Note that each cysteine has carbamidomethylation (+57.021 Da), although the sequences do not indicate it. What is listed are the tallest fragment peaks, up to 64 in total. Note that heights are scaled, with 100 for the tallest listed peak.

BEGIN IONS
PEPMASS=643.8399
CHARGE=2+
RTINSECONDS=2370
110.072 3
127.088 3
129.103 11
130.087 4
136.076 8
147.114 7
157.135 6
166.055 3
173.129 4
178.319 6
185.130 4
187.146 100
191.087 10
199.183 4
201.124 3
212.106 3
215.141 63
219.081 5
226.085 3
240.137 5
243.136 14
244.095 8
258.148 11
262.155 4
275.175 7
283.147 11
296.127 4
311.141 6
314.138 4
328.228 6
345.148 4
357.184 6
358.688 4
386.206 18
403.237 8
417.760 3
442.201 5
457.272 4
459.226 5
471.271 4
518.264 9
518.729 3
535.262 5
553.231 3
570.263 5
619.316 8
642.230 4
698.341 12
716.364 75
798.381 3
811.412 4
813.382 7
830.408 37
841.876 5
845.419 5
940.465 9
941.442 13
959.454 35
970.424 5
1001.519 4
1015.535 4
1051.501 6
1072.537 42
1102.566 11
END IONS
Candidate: TIIQ[Deamidated]NPTDQQK, 0.99
Elemental formula: C54H91N15O21
Precursor error: +10.8 ppm
Share of listed intensity explained: 73%
Protein: Proliferation-associated protein 2G4 (PA2G4, Q9UQ80)
Taxon: Homo sapiens
Measured neutral mass: 1285.665 Da
Order not fixed by the main ion series: T1-I2
Interpreted peaks: 147.114 y1, 275.175 y2, 403.237 y3, 518.264 y4, 619.316 y5, 716.364 y6, 358.688 y6(2+), 830.408 y7, 959.454 y8, 1072.537 y9, 215.141 b2, 328.228 b3, 457.272 b4, 129.103 y1-18, 130.087 y1-17, 258.148 y2-17, 386.206 y3-17, 813.382 y7-17, 941.442 y8-18, 187.146 a2, 212.106 NP internal, 243.136 IQ[Deamidated] internal, 244.095 Q[Deamidated]N internal, 296.127 PTD-18 internal, 314.138 PTD internal, 357.184 IQ[Deamidated]N internal, 442.201 Q[Deamidated]NPT internal, 570.263 PTDQQ internal

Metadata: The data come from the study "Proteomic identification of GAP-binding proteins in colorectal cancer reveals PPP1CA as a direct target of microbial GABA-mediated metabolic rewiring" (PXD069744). Organism(s): Homo sapiens. The sample: strain: RKO; material: cell lysate; health: colorectal cancer; treatment: vehicle (DMSO). The peptides come from proteins digested with trypsin. The measurements used Orbitrap Fusion Lumos as the mass spectrometer and HCD for fragmentation.